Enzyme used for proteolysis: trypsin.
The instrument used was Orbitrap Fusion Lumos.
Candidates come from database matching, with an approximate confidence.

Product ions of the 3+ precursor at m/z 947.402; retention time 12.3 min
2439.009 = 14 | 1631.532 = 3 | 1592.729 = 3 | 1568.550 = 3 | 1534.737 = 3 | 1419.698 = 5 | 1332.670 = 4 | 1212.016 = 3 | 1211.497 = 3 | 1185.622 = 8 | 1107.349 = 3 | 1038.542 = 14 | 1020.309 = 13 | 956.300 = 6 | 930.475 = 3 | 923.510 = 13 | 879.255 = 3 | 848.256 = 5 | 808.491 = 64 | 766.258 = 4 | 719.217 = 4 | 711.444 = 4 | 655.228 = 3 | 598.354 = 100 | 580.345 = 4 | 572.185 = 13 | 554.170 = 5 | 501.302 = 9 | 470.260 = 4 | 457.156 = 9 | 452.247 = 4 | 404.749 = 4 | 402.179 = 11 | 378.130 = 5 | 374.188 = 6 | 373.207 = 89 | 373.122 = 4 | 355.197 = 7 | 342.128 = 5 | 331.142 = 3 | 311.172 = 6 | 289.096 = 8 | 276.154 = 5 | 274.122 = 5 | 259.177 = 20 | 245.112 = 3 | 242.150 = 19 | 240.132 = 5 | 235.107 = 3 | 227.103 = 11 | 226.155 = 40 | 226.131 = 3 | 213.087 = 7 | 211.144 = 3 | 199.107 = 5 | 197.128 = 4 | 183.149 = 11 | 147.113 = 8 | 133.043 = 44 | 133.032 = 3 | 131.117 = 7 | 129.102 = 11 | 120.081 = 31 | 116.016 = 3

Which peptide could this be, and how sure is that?
AGLC[Carbamidomethyl]PDEDDM[Oxidation]EGDSFFDDPIPKPEK (prob. 99%)

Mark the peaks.
120.081 [imm. F] | 129.102 [y1-H2O] | 133.043 [imm. C(cam)] | 147.113 [y1] | 183.149 [int(PI-CO)] | 199.107 [int(PE-CO)] | 211.144 [int(PI)] | 213.087 [int(PD)] | 226.155 [int(PK)] | 227.103 [int(PE)] | 235.107 [int(SF)] | 242.150 [b3] | 274.122 [int(LC[Carbamidomethyl])] | 276.154 [y2] | 331.142 [int(GLC[Carbamidomethyl])] | 342.128 [int(PDE)] | 355.197 [y3-H2O] | 373.207 [y3] | 378.130 [int(FDD)] | 402.179 [b4] | 404.749 [y7++] | 452.247 [int(PKPE)] | 457.156 [int(PDED)] | 501.302 [y4] | 572.185 [int(PDEDD)] | 580.345 [y5-H2O] | 598.354 [y5] | 711.444 [y6] | 719.217 [int(PDEDDM[Oxidation])] | 808.491 [y7] | 923.510 [y8] | 1038.542 [y9] | 1211.497 [y21-NH3++] | 1332.670 [y11] | 1419.698 [y12] | 1534.737 [y13] | 2439.009 [y21]

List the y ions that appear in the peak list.
y1, y2, y3, y4, y5, y6, y7, y8, y9, y11, y12, y13 and y21.

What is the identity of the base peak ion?
At m/z 598.354: y5, corresponding to the last 5 residues (PKPEK), charge 1+.

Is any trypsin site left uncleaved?
Missed sites: 0.